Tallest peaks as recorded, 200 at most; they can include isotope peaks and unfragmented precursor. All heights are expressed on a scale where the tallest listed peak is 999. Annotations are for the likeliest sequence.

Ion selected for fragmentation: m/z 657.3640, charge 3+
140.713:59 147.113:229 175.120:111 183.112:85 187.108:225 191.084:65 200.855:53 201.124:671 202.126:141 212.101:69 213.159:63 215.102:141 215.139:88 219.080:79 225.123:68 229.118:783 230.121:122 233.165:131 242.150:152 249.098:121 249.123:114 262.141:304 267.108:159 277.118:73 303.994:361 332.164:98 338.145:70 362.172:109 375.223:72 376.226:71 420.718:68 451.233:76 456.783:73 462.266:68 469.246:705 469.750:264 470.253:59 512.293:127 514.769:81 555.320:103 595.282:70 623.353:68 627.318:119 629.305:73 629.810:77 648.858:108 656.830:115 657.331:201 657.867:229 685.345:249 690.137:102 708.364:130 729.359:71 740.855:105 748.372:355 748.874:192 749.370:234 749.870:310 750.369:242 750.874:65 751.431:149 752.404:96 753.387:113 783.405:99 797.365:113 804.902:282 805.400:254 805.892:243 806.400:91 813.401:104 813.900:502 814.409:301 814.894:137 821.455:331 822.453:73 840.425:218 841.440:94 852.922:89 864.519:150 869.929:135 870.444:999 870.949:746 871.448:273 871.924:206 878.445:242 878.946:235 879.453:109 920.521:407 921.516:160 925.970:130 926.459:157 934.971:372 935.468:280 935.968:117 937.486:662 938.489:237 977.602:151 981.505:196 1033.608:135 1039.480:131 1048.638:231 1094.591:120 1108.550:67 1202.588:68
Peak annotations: y1 +R = 175.120, y4 +VHT = 512.293, y5 +D = 627.318, y7 +GV = 783.405, y8 +G = 840.425, y8^2 = 420.718, y9 +P = 937.486, y9^2 = 469.246, b2 +TI = 215.139, b6 = 595.282, b7 +L = 708.364, b8 +L = 821.455, b9 +V = 920.521, b10 +L = 1033.608, y12-17^2 = 623.353, internal PGG = 212.101, y9^2 13C = 469.750, y9^2 13C2 = 470.253, b8 13C = 822.453, b9 13C = 921.516, y9 13C = 938.489
Matches:
* TIDAHGLLVLPGGVDVHTR (0.99)
Elemental formula: C87H144N26O26
Calculated monoisotopic mass: 1969.0745 Da
Precursor mass error: -2.2 ppm
Explained intensity: 21%
Cleavages seen: 11 of 18
Protein: Dihydropyrimidinase-related protein 4 (DPYSL4, A2VDS7)
Position in protein: 57-75
Order not fixed by the main ion series: T1-I2, D3-G6, G13-V14, V16-T18

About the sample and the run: Sampled organism(s): Bos taurus. Conditions of this sample: material: hypothalamic arcuate nucleus. Proteins were digested with trypsin. MS instrument: Q Exactive HF | fragmentation: HCD.